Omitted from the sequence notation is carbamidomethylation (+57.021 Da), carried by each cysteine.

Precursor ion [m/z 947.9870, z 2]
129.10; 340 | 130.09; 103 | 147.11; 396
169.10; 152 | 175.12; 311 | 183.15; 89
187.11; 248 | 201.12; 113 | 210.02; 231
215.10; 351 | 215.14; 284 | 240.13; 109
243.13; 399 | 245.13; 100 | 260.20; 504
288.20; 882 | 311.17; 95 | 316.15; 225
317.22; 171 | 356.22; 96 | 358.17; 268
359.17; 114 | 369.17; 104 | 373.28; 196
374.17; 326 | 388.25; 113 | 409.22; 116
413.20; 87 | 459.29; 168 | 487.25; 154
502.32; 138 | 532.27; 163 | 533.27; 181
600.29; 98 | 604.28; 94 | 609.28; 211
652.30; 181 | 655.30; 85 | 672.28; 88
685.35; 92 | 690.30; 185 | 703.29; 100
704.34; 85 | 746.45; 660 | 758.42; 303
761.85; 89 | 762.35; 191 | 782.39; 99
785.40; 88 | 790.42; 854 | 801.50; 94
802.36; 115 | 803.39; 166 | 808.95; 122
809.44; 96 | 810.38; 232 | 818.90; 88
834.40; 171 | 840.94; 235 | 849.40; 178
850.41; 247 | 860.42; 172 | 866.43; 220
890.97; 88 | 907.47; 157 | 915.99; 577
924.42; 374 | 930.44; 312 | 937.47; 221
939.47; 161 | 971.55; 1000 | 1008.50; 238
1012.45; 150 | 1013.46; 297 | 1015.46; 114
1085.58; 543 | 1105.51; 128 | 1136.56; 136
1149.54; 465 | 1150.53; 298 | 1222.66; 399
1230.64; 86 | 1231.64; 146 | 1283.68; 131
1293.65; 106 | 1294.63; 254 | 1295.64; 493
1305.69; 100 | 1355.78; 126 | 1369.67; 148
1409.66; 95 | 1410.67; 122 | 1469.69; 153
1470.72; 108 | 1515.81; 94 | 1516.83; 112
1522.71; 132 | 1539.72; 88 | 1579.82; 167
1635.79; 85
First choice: DVTPLM[Oxidation]HNPQPFEILK
Chance of being right: 0.99
Lower-ranked matches: none close
Modified residues: oxidation on M6
Molecular formula: C86H135N21O25S
Monoisotopic mass: 1893.9659 Da
Matched intensity: 49%
Backbone bonds with an ion: 12 of 15
Precursor neutral mass: 1893.959 Da
Stretches of unproven order: D1-V2, P9-Q10, P11-F12
Peak identities: y1 at 147.11, y2 at 260.20, y3 at 373.28, y4 at 502.32, y6 at 746.45, y8 at 971.55, y9 at 1085.58, y10 at 1222.66, y11 at 1369.67, y11(2+) at 685.35, y13 at 1579.82, y13(2+) at 790.42, y14(2+) at 840.94, b2 at 215.10, b3 at 316.15, b4 at 413.20, b7 at 810.38, b8 at 924.42, b10 at 1149.54, b13 at 1522.71, b13(2+) at 761.85, b14 at 1635.79, y1-H2O at 129.10, y1-NH3 at 130.09, y11-CH4SO at 1305.69, y13-CH4SO(2+) at 758.42, b6-H2O at 655.30, b8-CH4SO at 860.42, b15-NH3(2+) at 866.43, a2 at 187.11, p-CH4SO(2+) at 915.99, p-NH3(2+) at 939.47, int(EIL) at 356.22, int(PFE) at 374.17, int(PFEI) at 487.25, int(PLM[Oxidation]HN) at 609.28

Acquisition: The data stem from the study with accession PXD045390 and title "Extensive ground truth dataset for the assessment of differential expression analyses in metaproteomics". The protease here was trypsin. Precursors were fragmented using HCD; instrument: Orbitrap Exploris 480.